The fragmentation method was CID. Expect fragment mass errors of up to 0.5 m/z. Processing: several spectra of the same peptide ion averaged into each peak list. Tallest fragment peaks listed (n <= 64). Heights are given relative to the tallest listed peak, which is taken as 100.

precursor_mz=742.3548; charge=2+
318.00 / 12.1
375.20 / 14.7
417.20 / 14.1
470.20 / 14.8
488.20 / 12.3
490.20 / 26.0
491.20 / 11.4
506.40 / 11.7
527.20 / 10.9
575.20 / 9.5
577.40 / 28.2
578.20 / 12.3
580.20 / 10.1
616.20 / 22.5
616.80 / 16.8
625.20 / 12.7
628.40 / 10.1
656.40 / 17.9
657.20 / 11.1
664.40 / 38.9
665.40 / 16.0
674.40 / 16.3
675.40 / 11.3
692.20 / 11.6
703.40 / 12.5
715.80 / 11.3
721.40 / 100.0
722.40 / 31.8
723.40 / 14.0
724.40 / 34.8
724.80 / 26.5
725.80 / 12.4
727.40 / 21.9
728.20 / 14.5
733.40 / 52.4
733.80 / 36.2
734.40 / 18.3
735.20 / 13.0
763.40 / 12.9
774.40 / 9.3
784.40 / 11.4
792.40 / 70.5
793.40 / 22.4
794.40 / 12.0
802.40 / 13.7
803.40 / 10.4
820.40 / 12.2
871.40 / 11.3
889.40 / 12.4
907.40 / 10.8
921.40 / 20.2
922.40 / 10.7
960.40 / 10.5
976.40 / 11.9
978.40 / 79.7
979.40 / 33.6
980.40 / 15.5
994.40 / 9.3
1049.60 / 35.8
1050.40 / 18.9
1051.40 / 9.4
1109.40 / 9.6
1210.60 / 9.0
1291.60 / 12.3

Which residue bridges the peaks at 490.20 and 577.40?
The two peaks differ by 87.20; this matches serine (S), residue mass 87.03.

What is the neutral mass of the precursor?
In daltons, 1482.695, from (m/z − 1.00728) × 2.

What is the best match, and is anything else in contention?
FSTVAGEAGSSDTVR
Chance of being right: 0.99
Runners-up: nothing close

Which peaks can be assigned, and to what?
y3 375.20
y4 490.20
y5 577.40
y6 664.40
y7 721.40
y8 792.40
y9 921.40
y10 978.40
y11 1049.60
b5 506.40
b7 692.20
b8 763.40
b9 820.40
b10 907.40
b11 994.40
b12 1109.40
b13 1210.60
y7-H2O 703.40
y8-H2O 774.40
b4-H2O 417.20
b5-H2O 488.20
b7-H2O 674.40
b9-H2O 802.40
b10-H2O 889.40
b11-H2O 976.40
b14-H2O 1291.60
precursor-H2O++ 733.40
y4 iso1 491.20
y6 iso1 665.40
y7 iso1 722.40
y8 iso1 793.40
y9 iso1 922.40
y10 iso1 979.40
y11 iso1 1050.40

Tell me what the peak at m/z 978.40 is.
m/z 978.40 is identified as y10, representing the last 10 residues (GEAGSSDTVR), charge 1+.